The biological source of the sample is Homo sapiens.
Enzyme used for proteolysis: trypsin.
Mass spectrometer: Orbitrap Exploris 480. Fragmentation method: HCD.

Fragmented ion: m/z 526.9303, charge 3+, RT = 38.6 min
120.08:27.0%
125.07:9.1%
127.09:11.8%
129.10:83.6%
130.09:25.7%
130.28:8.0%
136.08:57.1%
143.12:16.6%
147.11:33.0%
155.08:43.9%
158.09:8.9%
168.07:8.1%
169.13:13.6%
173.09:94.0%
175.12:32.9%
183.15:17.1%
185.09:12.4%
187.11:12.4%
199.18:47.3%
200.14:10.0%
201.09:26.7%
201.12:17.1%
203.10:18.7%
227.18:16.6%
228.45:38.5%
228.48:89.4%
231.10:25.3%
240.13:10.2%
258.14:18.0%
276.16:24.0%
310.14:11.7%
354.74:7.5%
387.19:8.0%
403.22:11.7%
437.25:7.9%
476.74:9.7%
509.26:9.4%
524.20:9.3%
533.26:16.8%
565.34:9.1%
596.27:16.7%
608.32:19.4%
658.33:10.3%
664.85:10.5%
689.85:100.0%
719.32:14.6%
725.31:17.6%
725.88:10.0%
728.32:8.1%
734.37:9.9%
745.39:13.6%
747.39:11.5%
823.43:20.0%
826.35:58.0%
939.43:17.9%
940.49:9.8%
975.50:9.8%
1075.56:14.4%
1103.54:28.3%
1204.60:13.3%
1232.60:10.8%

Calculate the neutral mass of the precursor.
The m/z less the proton mass (1.00728), all multiplied by 3, is 1577.769 Da.

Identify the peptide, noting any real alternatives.
* AEYGRLGLGEGAEEK - 0.99

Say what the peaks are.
{"y1+ +K": 147.11, "y2+ +E": 276.16, "y3++ +E": 203.10, "y5+ +GA": 533.26, "y7+ +GE": 719.32, "y12++": 608.32, "y13++ +Y": 689.85, "b2+ +AE": 201.09, "b7+": 747.39, "b11+": 1103.54, "y1-H2O+": 129.10, "y1-NH3+": 130.09, "y2-H2O+": 258.14, "y3-H2O+": 387.19, "a2+": 173.09, "immonium Y": 136.08}

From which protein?
Regulator of chromosome condensation (RCC1, P18754), residues 321 to 335.

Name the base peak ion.
m/z 689.85 is labelled y13++, which refers to the last 13 residues (YGRLGLGEGAEEK), charge 2+.

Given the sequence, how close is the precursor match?
That is an error of +0.3 ppm, since the calculated m/z is 526.9301.

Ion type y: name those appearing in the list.
y1, y2, y3, y5, y7, y12 and y13.